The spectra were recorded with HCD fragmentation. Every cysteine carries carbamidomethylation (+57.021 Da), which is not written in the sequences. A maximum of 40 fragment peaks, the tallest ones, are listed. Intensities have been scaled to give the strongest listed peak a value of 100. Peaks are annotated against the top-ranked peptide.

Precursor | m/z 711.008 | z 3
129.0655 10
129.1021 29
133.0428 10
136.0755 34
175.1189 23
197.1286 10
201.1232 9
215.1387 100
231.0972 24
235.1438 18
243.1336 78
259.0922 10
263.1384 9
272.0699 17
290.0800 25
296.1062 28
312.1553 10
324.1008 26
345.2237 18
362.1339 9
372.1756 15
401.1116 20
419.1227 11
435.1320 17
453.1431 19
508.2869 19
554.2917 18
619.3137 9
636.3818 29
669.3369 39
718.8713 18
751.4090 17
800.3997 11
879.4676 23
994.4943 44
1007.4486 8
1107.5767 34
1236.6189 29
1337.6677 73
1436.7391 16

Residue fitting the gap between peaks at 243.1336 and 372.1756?
The spacing comes out at 129.0420. That corresponds to glutamate (E), residue mass 129.0426.

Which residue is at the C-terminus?
R, that is, arginine.

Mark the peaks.
175.1189 is y1 +R, 345.2237 is y3 +AV, 508.2869 is y4 +Y, 636.3818 is y5 +K, 751.4090 is y6 +D, 879.4676 is y7 +Q, 994.4943 is y8 +D, 1107.5767 is y9 +I, 554.2917 is y9++, 1236.6189 is y10 +E, 1337.6677 is y11 +T, 669.3369 is y11++, 1436.7391 is y12 +V, 718.8713 is y12++, 800.3997 is y13++ +Y, 243.1336 is b2 +LE, 372.1756 is b3 +E, 215.1387 is a2, 201.1232 is internal VT, 231.0972 is internal TE, 235.1438 is internal YV-CO, 259.0922 is internal EE, 263.1384 is internal YV, 272.0699 is internal EC-H2O, 290.0800 is internal EC, 296.1062 is internal CY-CO, 324.1008 is internal CY, 401.1116 is internal EEC-H2O, 419.1227 is internal EEC, 435.1320 is internal ECY-H2O, 453.1431 is internal ECY, 133.0428 is imm C(cam), 136.0755 is imm Y

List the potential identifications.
{"LEECYVTEIDQDKYAVR": "very high"}

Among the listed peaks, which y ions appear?
y1, y3, y4, y5, y6, y7, y8, y9, y10, y11, y12 and y13.

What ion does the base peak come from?
The ion a2 accounts for m/z 215.1387: the first 2 residues (LE), charge 1+, minus CO.